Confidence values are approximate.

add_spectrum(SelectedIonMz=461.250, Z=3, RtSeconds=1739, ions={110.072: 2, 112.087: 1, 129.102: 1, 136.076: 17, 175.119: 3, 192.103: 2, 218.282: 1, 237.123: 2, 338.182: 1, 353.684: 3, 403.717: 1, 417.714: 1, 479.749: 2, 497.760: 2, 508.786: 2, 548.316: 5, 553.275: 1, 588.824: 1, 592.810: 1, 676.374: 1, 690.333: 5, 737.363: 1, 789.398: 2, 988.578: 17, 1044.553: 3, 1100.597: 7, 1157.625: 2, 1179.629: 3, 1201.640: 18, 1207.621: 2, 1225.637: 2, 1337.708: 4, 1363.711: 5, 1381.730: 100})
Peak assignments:
y1+: 175.119
y2+: 338.182
y4+: 548.316
y5+: 676.374
y7+: 988.578
b5++: 353.684
b6++: 417.714
b8+: 1044.553
b9+: 1207.621
y8-NH3+: 1100.597
y9-NH3+: 1201.640
a2+: 237.123
a9+: 1179.629
precursor+: 1381.730
imm R-NH3: 112.087
imm Y: 136.076
Peptide call: YTERRQPLYR (99%)
Modifications: none
Molecular formula: C61H96N20O17
Calculated mass: 1380.7262 Da
Explained intensity: 83%
Bonds covered: 5 of 9
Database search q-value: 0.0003
Protein match: Endoplasmic reticulum-Golgi intermediate compartment protein 1 (ERGIC1, Q969X5)
Residues: 242-251
Observed mass: 1380.728 Da
Residues the ladder does not order: Y1-E3, P7-L8

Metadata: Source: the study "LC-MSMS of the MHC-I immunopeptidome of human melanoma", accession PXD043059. The sample derives from Homo sapiens. Sample conditions: extract: MHC class I immunoprecipitated peptides. These peptides were analyzed without prior protease digestion. Which instrument? orbitrap.